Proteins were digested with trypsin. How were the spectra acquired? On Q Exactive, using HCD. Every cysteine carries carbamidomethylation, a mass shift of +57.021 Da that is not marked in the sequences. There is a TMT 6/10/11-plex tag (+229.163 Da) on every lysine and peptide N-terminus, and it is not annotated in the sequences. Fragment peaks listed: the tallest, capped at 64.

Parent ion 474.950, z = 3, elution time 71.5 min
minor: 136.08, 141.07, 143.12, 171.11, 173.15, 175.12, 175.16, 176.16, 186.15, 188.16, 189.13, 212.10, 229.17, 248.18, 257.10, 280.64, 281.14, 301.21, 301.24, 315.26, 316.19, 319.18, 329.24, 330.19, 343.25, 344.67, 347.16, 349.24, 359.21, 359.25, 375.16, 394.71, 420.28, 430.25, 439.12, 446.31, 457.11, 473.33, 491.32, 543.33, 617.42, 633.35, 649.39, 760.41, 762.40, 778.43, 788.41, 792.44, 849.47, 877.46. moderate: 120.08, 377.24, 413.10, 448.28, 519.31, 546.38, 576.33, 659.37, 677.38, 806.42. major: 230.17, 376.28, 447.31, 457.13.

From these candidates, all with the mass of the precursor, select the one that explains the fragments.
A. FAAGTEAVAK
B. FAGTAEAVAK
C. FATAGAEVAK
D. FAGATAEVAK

Candidate A: FAAGTEAVAK.

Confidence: 0.99
Matched peaks:
  376.28 y(1)
  447.31 y(2)
  546.38 y(3)
  617.42 y(4)
  377.24 b(1)
  448.28 b(2)
  519.31 b(3)
  576.33 b(4)
  677.38 b(5)
  806.42 b(6)
  877.46 b(7)
  359.25 y(1)-NH3
  659.37 b(5)-H2O
  788.41 b(6)-H2O
  349.24 a(1)
  420.28 a(2)
  491.32 a(3)
  649.39 a(5)
  778.43 a(6)
  849.47 a(7)
  143.12 int AV-CO
  171.11 int AV
  120.08 imm F
  230.17 tag ion